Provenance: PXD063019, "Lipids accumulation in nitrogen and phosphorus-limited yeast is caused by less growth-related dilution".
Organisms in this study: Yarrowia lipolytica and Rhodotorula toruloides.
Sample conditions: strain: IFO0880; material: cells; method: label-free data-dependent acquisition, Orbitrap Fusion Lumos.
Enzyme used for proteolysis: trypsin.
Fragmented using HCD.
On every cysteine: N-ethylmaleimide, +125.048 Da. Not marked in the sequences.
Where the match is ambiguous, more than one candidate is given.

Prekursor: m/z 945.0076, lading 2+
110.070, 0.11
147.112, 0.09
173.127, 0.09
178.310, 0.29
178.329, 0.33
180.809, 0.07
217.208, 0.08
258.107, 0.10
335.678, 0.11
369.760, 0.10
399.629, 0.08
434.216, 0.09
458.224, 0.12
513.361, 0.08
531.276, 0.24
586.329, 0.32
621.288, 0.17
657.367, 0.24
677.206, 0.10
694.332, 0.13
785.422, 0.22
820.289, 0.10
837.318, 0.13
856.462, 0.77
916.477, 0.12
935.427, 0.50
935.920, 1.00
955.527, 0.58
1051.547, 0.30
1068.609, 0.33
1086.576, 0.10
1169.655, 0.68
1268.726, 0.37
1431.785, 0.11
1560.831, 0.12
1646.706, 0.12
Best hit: SLQEYVTLVAQAPSGGLR (confidence 0.99)
Elemental formula: C83H137N23O27
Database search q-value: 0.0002
Neutral mass: 1888.001 Da
Order taken from the database: S1-Q3, P13-R18
Assignments: 586.329 is y6 | 657.367 is y7 +A | 785.422 is y8 +Q | 856.462 is y9 +A | 955.527 is y10 +V | 1068.609 is y11 +L | 1169.655 is y12 +T | 1268.726 is y13 +V | 1431.785 is y14 +Y | 1560.831 is y15 +E | 458.224 is b4 | 621.288 is b5 +Y | 916.477 is b8-H2O | 1086.576 is b10-H2O | 173.127 is a2 | 258.107 is int. QE